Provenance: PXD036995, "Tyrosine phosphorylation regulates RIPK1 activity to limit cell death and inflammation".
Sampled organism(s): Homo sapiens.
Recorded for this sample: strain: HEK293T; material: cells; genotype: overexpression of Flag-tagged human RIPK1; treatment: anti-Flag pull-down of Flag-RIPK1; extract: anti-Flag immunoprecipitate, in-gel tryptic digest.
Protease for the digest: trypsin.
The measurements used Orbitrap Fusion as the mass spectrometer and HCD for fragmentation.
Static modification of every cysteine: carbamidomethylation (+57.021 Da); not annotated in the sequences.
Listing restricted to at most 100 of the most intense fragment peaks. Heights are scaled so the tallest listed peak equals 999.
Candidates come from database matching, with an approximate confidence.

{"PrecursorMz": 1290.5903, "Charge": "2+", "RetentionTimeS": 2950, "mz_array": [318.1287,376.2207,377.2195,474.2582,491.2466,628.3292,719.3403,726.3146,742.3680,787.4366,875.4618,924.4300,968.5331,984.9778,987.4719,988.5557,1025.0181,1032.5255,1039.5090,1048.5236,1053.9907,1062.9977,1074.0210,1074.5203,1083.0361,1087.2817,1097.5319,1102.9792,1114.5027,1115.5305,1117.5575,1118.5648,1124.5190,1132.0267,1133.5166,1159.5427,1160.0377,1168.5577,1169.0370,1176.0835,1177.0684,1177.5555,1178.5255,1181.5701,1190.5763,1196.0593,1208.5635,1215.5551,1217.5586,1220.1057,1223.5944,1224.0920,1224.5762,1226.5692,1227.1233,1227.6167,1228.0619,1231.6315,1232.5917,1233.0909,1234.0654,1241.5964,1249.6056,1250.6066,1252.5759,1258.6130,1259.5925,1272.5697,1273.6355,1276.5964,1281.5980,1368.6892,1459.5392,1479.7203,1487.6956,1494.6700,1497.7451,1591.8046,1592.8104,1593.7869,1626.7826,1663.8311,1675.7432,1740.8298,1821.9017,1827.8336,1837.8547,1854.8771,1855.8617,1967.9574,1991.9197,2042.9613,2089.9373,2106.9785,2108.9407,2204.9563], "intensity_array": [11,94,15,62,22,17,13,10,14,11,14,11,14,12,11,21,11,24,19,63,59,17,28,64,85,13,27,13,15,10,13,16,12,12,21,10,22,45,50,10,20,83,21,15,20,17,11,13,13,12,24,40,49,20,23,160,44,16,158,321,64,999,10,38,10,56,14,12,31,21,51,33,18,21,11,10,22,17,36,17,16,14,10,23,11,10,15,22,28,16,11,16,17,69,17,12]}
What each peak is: y4 (376.22), y5 (491.25), y8 (875.46), y9 (988.56), y11 (1231.63), y12 (1368.69), y13 (1497.75), y14 (1626.78), y15 (1740.83), y16 (1854.88), y17 (1967.96), y18 2+ (1048.52), y19 2+ (1132.03), b2 (318.13), b5 (726.31), b16 (2089.94), b17 (2204.96), b17 2+ (1102.98), y13-H2O (1479.72), y16-NH3 (1837.85), y18-H2O 2+ (1039.51), y19-H3PO4 2+ (1083.04), y20-H3PO4 2+ (1176.08), b5-H3PO4 (628.33), b6-H3PO4 (742.37), b9-H3PO4 (1114.50), b12-H3PO4 (1494.67), b16-H3PO4 (1991.92), b17-H3PO4 (2106.98), b17-H3PO4 2+ (1053.99), b20-H3PO4 2+ (1168.56), precursor-H3PO4 2+ (1241.60), precursor-H2O 2+ (1281.60)
Putative peptide: MWS(+79.97)KLNNEEHNELREVDGTAK
Probability correct: 0.99
Chemical formula: C105H167N32O40PS; Cleavages seen: 13 of 20; Protein: Receptor-interacting serine/threonine-protein kinase 1 (RIPK1, Q13546); Residues: 164-184; Organism: Homo sapiens; Observed mass: 2579.166 Da; Order taken from the database: M1-W2, N11-E12, R14-V16, G18-K21